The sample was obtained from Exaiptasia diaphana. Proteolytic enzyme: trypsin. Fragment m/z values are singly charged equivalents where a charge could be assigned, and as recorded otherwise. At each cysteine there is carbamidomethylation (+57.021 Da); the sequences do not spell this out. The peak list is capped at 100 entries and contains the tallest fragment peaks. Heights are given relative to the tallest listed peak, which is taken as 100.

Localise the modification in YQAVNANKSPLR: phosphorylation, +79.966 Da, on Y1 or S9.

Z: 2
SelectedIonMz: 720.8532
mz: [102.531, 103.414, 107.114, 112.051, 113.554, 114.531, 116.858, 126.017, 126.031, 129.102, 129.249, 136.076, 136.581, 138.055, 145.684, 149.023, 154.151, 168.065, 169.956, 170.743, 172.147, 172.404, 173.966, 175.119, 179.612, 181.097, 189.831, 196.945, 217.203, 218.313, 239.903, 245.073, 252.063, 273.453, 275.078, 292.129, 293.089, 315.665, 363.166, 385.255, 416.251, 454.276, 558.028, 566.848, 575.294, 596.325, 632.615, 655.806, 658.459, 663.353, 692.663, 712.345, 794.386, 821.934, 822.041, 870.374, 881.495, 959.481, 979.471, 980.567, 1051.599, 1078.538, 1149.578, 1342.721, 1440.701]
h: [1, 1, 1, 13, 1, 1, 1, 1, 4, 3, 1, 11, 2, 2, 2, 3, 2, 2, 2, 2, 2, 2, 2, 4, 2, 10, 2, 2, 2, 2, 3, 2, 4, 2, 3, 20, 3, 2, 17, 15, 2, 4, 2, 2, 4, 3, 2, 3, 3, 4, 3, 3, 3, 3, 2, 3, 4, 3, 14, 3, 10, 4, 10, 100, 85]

Modified at S9: YQAVNANKS[+79.9663]PLR. Looking at b2 at 292.129, b3 at 363.166 and y8 at 979.471, the match is with S9, not with Y1.

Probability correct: 99%
Fragment assignments:
imm. Y	136.076
y1	175.119
b2	292.129
b3	363.166
y3	385.255
y4-H3PO4	454.276
y10^2+	575.294
parent-NH3^2+	712.345
y6	794.386
y8-H3PO4	881.495
y8	979.471
y9-H3PO4	980.567
y10-H3PO4	1051.599
y9	1078.538
y10	1149.578
parent	1440.701